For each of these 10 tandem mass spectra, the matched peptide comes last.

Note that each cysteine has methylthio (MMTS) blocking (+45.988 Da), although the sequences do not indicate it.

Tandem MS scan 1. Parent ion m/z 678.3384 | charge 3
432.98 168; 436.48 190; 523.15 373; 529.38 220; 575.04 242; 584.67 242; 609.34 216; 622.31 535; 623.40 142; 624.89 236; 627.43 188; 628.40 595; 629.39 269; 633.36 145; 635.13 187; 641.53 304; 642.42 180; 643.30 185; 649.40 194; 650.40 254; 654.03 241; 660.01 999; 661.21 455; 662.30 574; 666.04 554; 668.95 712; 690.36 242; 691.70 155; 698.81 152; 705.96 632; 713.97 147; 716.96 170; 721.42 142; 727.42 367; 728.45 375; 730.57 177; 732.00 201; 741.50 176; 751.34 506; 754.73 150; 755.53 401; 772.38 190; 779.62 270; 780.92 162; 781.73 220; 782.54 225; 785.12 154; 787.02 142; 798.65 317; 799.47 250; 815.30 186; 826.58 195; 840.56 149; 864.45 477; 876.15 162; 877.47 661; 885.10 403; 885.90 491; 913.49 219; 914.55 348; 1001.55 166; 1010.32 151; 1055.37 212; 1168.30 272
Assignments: 523.15 y5; 622.31 y6; 623.40 y6 isotope; 628.40 y11 2+; 641.53 b11 2+; 649.40 b6; 705.96 b12 2+; 751.34 y7; 755.53 b13 2+; 840.56 b15-H2O 2+; 864.45 y8; 877.47 y16 2+; 1055.37 b9
Hits:
* MFALEGKDYILEVSTMGK via the M+1 peak - 99%
Formula: C91H146N20O28S2 | Taxon: Bemisia tabaci | Observed mass: 2031.993 Da (M+1 peak)

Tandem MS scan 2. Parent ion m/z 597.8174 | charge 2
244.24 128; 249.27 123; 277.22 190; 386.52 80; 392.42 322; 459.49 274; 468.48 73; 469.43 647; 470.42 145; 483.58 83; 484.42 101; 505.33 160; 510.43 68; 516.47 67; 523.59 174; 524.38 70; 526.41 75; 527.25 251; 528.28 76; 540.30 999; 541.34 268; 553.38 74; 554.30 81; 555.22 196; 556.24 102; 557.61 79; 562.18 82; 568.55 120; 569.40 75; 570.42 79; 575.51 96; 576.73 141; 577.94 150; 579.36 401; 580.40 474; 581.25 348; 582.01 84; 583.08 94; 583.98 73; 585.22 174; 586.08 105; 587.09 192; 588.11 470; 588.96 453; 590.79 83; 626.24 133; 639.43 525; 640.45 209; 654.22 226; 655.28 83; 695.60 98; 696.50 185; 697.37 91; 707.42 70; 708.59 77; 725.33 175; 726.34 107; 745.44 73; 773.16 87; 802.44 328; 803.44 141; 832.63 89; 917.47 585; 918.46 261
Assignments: 244.24 y2; 249.27 a2; 277.22 b2; 392.42 b3; 459.49 y8 2+; 469.43 y4; 470.42 y4 isotope; 527.25 a4; 540.30 y5; 541.34 y5 isotope; 555.22 b4; 588.11 parent-H2O 2+; 639.43 y6; 640.45 y6 isotope; 654.22 b5; 655.28 b5 isotope; 707.42 b6-H2O; 725.33 b6; 726.34 b6 isotope; 802.44 y7; 803.44 y7 isotope; 917.47 y8; 918.46 y8 isotope
Hits:
* FEDYVAPKPK via the M+1 peak - 99%
Formula: C57H84N12O16 | Taxon: Bemisia tabaci | Observed mass: 1193.620 Da (M+1 peak)

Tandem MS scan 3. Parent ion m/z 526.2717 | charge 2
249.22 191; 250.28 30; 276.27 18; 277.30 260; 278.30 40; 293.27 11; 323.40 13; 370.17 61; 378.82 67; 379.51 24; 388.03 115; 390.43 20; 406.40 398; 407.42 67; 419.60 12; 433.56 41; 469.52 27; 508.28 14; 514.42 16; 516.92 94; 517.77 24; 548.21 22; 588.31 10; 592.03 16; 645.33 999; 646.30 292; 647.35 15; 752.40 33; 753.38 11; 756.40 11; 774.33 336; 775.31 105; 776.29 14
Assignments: 249.22 a2; 277.30 b2; 378.82 y7-H2O 2+; 388.03 y7 2+ or b3-H2O; 390.43 y3; 406.40 b3; 407.42 b3 isotope; 469.52 y8 2+; 516.92 parent-H2O 2+; 548.21 y5; 645.33 y6; 646.30 y6 isotope; 774.33 y7
Hits:
* LYEPGTNTR via the M+1 peak - 90%
Formula: C45H71N13O16 | Taxon: Bemisia tabaci | Observed mass: 1050.529 Da (M+1 peak)

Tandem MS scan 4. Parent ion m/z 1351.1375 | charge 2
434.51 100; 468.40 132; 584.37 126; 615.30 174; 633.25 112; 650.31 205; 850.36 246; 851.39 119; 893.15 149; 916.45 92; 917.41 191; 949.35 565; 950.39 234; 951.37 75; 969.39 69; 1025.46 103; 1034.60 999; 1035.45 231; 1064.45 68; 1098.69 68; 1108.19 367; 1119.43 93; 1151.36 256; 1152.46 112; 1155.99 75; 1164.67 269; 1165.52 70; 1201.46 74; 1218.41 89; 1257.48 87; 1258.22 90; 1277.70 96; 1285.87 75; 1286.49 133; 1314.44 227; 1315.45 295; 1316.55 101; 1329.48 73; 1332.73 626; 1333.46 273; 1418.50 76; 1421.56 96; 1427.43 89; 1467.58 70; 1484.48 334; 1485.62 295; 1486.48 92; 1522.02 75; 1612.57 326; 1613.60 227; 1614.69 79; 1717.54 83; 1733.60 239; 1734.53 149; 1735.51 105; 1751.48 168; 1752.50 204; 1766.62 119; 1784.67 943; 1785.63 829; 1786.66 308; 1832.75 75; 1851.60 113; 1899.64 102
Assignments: 633.25 b6; 650.31 y5; 850.36 y7; 851.39 y7 isotope; 893.15 y16 2+; 916.45 b9; 949.35 y8; 950.39 y8 isotope; 969.39 b19 2+; 1034.60 y19 2+; 1064.45 y9; 1108.19 y20 2+; 1151.36 y10; 1152.46 y10 isotope; 1164.67 y21 2+; 1257.48 y23 2+; 1285.87 y24 2+; 1314.44 y11; 1427.43 y12; 1467.58 y13-NH3; 1484.48 y13; 1485.62 y13 isotope; 1612.57 y14; 1613.60 y14 isotope; 1733.60 b17-H2O; 1751.48 b17; 1752.50 b17 isotope; 1766.62 y16-H2O; 1784.67 y16; 1785.63 y16 isotope; 1832.75 b18-H2O; 1899.64 y17
Hits:
* EGGELFPADGDKGLYSDVSITDTWK via the M+1 peak - 99%
Formula: C120H178N28O43 | Taxon: Bemisia tabaci | Observed mass: 2700.260 Da (M+1 peak)

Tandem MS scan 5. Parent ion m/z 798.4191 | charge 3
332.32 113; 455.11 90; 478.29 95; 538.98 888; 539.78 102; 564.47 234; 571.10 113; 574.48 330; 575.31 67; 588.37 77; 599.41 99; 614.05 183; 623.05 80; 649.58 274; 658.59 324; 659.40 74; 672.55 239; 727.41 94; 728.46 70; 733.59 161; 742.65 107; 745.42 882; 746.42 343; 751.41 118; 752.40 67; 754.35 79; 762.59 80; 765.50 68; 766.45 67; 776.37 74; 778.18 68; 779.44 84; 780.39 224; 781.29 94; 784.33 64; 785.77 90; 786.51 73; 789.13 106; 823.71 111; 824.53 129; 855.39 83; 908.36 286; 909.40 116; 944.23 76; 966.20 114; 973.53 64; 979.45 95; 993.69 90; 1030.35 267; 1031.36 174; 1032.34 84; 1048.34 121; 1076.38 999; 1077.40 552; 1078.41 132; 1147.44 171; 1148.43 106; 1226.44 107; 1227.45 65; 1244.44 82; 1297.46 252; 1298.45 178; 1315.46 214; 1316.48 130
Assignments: 538.98 y10 2+; 571.10 b6-H2O; 574.48 y11 2+; 658.59 b13 2+; 672.55 y13 2+; 745.42 y7; 746.42 y7 isotope; 789.13 y15 2+; 823.71 b16 2+; 908.36 y8; 909.40 y8 isotope; 966.20 y19 2+; 979.45 y9; 1030.35 b10-H2O; 1048.34 b10; 1076.38 y10; 1077.40 y10 isotope; 1147.44 y11; 1148.43 y11 isotope; 1226.44 b12-H2O; 1244.44 b12; 1315.46 b13; 1316.48 b13 isotope
Hits:
* EPAYGAKPAYPVAPAYPVAPAYK via the M+2 peak - 90%
Formula: C116H167N25O30 | Taxon: Bemisia tabaci | Observed mass: 2392.235 Da (M+2 peak)

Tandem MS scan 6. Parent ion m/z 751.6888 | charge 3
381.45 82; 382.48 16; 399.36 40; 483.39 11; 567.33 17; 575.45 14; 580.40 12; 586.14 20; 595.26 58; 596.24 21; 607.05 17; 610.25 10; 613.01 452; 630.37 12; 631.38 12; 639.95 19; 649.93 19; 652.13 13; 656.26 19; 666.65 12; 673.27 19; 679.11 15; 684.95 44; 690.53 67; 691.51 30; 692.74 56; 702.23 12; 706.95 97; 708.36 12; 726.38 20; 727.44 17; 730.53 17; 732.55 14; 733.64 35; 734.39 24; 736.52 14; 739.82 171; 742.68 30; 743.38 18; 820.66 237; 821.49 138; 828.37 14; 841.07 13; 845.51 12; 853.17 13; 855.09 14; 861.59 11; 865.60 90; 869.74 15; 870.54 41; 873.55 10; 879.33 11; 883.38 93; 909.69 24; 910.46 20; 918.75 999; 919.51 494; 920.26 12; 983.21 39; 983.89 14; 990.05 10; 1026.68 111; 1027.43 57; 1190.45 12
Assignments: 595.26 b6-H2O; 596.24 b6-H2O isotope; 613.01 y17 3+ or b6; 684.95 y19 3+; 690.53 y13 2+; 726.38 b7-H2O; 820.66 y15 2+; 918.75 y17 2+; 983.21 y18 2+; 1026.68 y19 2+
Hits:
* EASEPVMETEALHGTSGEHLK via the M+1 peak - 99%
Formula: C94H150N26O36S | Taxon: Bemisia tabaci | Observed mass: 2252.045 Da (M+1 peak)

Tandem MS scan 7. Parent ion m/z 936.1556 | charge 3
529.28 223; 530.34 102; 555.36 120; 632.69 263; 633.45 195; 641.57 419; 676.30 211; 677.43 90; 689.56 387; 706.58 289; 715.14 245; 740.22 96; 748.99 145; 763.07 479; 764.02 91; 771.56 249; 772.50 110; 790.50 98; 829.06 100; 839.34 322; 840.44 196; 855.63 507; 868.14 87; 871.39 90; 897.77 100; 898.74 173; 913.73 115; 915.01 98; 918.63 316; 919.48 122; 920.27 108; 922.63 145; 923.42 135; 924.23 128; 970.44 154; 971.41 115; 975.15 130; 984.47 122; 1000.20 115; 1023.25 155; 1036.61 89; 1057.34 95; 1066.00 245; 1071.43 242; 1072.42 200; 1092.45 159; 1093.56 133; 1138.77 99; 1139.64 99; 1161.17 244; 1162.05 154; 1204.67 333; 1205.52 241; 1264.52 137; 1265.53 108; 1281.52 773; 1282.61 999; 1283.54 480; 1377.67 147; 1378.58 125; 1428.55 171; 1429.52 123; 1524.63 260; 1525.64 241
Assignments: 529.28 y4; 530.34 y4 isotope; 632.69 b12 2+; 641.57 y10 2+; 676.30 y5; 677.43 y5 isotope; 689.56 b13 2+; 763.07 b14 2+; 771.56 y12 2+; 829.06 y13 2+; 839.34 y6; 840.44 y6 isotope; 855.63 y22 3+; 868.14 b16 2+; 918.63 b17 2+; 970.44 y7; 971.41 y7 isotope; 984.47 b18 2+; 1066.00 b19 2+; 1071.43 y8; 1072.42 y8 isotope; 1092.45 y18 2+; 1161.17 y19 2+; 1204.67 y20 2+; 1264.52 b12; 1265.53 b12 isotope; 1281.52 y10; 1282.61 y22 2+; 1377.67 b13; 1378.58 b13 isotope; 1428.55 y11; 1429.52 y11 isotope; 1524.63 b14; 1525.64 b14 isotope
Hits:
* IKGVSHADDLLDIFPLTMYFPERK via the M+1 peak - 99%
Formula: C130H201N31O36S | Taxon: Bemisia tabaci | Observed mass: 2805.445 Da (M+1 peak)

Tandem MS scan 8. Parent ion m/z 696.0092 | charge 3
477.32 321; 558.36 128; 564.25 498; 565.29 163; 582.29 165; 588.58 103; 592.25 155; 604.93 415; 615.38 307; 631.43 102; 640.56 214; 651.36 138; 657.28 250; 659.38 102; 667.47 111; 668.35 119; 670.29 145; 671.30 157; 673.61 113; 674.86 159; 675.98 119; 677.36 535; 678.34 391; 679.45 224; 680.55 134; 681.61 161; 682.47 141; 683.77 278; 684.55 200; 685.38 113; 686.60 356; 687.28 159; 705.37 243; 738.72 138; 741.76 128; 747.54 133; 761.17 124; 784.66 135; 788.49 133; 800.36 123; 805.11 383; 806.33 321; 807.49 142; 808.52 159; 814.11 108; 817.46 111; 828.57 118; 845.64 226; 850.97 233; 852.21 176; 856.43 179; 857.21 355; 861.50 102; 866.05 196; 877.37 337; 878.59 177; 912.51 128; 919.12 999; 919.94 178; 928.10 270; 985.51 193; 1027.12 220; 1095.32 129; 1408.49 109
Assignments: 477.32 y4; 564.25 y5; 565.29 y5 isotope; 592.25 b5; 604.93 b10 2+; 631.43 b11-H2O 2+; 640.56 b11 2+; 659.38 y6-H2O; 677.36 y6; 705.37 b6; 747.54 y13 2+; 805.11 b14 2+; 877.37 y8; 919.12 y16-H2O 2+ or b16 2+; 928.10 y16 2+
Hits:
* TEFDVLFENLAELSDNTK via the M+1 peak - 99%
Formula: C92H141N21O34 | Taxon: Bemisia tabaci | Observed mass: 2085.006 Da (M+1 peak)

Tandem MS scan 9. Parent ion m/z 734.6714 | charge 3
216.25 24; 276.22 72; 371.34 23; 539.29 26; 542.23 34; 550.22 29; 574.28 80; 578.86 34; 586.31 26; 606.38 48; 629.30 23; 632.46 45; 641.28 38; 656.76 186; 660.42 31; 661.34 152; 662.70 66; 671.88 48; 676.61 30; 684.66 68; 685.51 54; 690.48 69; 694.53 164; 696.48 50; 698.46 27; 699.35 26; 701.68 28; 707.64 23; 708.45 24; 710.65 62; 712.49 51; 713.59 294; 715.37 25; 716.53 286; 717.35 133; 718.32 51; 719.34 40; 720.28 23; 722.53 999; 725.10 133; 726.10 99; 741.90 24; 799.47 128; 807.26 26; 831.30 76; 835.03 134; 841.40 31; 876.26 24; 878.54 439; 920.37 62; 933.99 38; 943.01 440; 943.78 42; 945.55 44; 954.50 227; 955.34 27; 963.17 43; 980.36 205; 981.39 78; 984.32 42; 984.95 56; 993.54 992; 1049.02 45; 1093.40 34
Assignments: 216.25 b2; 276.22 y2; 578.86 y10 2+; 629.30 y5; 656.76 y17-H2O 3+; 660.42 y11 2+; 741.90 y12 2+; 799.47 y13 2+; 835.03 y14 2+; 841.40 y7; 878.54 y15 2+; 943.01 y16 2+; 954.50 y8; 955.34 y8 isotope; 993.54 y17 2+
Hits:
* NTTESADYYSDIIVHTDTR via the M+1 peak - 99%
Formula: C93H141N25O37 | Taxon: Bemisia tabaci | Observed mass: 2200.992 Da (M+1 peak)

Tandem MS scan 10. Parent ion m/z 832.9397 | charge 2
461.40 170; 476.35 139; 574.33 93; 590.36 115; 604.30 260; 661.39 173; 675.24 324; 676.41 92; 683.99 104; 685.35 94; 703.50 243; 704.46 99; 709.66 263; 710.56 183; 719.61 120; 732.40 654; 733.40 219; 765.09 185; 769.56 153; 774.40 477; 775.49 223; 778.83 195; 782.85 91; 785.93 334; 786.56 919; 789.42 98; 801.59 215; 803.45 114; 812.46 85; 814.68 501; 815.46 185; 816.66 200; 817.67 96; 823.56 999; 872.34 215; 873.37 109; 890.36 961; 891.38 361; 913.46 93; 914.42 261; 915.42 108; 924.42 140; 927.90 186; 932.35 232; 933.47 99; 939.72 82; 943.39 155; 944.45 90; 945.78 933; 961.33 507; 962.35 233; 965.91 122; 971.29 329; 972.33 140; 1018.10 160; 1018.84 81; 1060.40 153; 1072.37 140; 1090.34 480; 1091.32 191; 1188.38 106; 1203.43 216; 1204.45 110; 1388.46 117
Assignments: 461.40 b4; 476.35 y4; 574.33 b5; 604.30 y5; 675.24 y6; 676.41 y6 isotope; 683.99 y13 2+; 685.35 b6-H2O; 703.50 b6; 704.46 b6 isotope; 732.40 y7; 733.40 y7 isotope; 774.40 b7; 775.49 b7 isotope; 823.56 parent-H2O 2+; 872.34 y9-H2O; 873.37 y9-H2O isotope; 890.36 y9; 891.38 y9 isotope; 914.42 b9-H2O; 915.42 b9-H2O isotope; 932.35 b9; 933.47 b9 isotope; 943.39 y10-H2O; 944.45 y10-H2O isotope; 961.33 y10; 962.35 y10 isotope; 1060.40 b11; 1072.37 y11-H2O; 1090.34 y11; 1091.32 y11 isotope; 1188.38 b12; 1203.43 y12; 1204.45 y12 isotope; 1388.46 b14
Hits:
* ILAYLEAGTGAQEATR via the M+1 peak - 99%
Formula: C72H118N20O25 | Taxon: Bemisia tabaci | Observed mass: 1663.865 Da (M+1 peak)

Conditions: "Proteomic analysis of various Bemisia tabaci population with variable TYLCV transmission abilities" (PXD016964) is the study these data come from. The origin of the sample is Bemisia tabaci. Conditions of this sample: material: whole adult insects; medium: cotton seedlings. Digested with trypsin. The measurements were made on LTQ Orbitrap Velos. Fragment m/z values are accurate only to about 0.5.